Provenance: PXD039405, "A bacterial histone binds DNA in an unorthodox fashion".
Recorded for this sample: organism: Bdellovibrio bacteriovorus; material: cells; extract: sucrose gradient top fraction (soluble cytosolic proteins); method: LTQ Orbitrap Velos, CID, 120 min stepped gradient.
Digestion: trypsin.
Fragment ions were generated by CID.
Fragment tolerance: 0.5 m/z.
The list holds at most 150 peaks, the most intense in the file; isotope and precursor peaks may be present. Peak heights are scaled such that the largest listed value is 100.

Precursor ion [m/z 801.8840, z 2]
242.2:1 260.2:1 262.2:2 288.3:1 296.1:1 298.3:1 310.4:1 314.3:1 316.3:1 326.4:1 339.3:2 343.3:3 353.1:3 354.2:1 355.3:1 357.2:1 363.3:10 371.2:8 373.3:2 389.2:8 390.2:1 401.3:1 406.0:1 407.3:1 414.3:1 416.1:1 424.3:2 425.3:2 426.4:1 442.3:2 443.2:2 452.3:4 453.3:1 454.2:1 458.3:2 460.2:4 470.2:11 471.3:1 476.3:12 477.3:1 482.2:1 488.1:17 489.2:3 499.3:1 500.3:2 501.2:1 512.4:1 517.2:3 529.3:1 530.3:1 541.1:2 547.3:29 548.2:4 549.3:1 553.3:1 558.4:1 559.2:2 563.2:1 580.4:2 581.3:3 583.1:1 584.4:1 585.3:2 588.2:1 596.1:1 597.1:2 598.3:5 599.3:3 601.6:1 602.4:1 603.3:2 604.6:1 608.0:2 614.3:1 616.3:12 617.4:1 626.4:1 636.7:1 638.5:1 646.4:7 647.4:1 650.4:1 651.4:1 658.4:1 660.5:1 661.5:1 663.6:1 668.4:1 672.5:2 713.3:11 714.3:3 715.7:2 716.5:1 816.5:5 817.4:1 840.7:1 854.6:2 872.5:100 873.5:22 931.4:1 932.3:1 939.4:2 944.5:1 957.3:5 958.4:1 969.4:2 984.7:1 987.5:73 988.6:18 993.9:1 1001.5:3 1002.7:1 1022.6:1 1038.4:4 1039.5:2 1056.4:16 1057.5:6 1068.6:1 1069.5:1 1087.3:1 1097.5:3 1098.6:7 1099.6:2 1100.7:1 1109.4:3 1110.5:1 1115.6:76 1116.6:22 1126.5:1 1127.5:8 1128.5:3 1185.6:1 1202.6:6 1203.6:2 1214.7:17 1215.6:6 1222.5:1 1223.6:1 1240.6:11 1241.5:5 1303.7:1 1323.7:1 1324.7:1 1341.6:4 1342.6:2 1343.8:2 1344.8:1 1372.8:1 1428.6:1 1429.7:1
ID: DGSEVQDPEVALTSR, 0.99
Precursor mass error: +0.1 ppm | Cleavages seen: 9 of 14 | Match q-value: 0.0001 | Protein match: Peptidase C39-like domain-containing protein (B9G79_13360, A0A1Z3NAL1) | Protein positions: 116-130 | Species: Bdellovibrio bacteriovorus | Residues the ladder does not order: D1-E4, P8-E9, S14-R15
What each peak is: 363.3: y_3 +TSR; 476.3: y_4 +L; 547.3: y_5 +A; 646.4: y_6 +V; 872.5: y_8 +PE; 987.5: y_9 +D; 1115.6: y_10 +Q; 1214.7: y_11 +V; 389.2: b_4; 488.1: b_5 +V; 616.3: b_6 +Q; 957.3: b_9 +DPE; 1056.4: b_10 +V; 1127.5: b_11 +A; 1240.6: b_12 +L; 1341.6: b_13 +T; 1097.5: y_10-H2O; 1098.6: y_10-NH3; 371.2: b_4-H2O; 470.2: b_5-H2O; 598.3: b_6-H2O; 713.3: b_7-H2O; 1038.4: b_10-H2O; 1109.4: b_11-H2O; 460.2: a_5; 390.2: b_4 isotope; 471.3: b_5-H2O isotope; 477.3: y_4 isotope; 489.2: b_5 isotope; 548.2: y_5 isotope; 617.4: b_6 isotope; 647.4: y_6 isotope; 873.5: y_8 isotope; 958.4: b_9 isotope; 988.6: y_9 isotope; 1057.5: b_10 isotope; 1099.6: y_10-NH3 isotope; 1110.5: b_11-H2O isotope; 1116.6: y_10 isotope; 1128.5: b_11 isotope; 1215.6: y_11 isotope; 1241.5: b_12 isotope; 1342.6: b_13 isotope